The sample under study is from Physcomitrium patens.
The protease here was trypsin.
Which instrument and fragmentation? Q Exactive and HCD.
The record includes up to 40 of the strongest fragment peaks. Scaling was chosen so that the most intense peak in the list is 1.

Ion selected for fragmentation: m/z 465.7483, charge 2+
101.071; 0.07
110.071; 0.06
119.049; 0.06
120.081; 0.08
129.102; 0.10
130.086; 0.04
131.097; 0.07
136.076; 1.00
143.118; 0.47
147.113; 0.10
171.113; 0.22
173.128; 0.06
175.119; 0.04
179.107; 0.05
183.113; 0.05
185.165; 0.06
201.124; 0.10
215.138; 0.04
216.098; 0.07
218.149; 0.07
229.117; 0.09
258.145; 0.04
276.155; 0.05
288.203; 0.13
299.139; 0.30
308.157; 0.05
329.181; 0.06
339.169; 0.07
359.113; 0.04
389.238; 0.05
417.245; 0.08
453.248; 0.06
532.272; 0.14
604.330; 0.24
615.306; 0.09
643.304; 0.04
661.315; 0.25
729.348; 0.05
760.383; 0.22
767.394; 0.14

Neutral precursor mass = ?
Take the m/z, subtract 1.00728, multiply what remains by 2, and you get 929.482 Da.

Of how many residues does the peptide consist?
A total of 9 residues.

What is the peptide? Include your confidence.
{"GLVEDAQAK": 0.99}

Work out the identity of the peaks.
y1 (147.11) | y2 (218.15) | y4 (417.25) | y5 (532.27) | y6 (661.32) | y7 (760.38) | b2 (171.11) | y1-H2O (129.10) | y1-NH3 (130.09) | y2-NH3 (201.12) | y3-NH3 (329.18) | y6-H2O (643.30) | a2 (143.12) | Imm-Q (101.07)

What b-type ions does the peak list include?
b2.

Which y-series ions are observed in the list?
y1, y2, y4, y5, y6 and y7.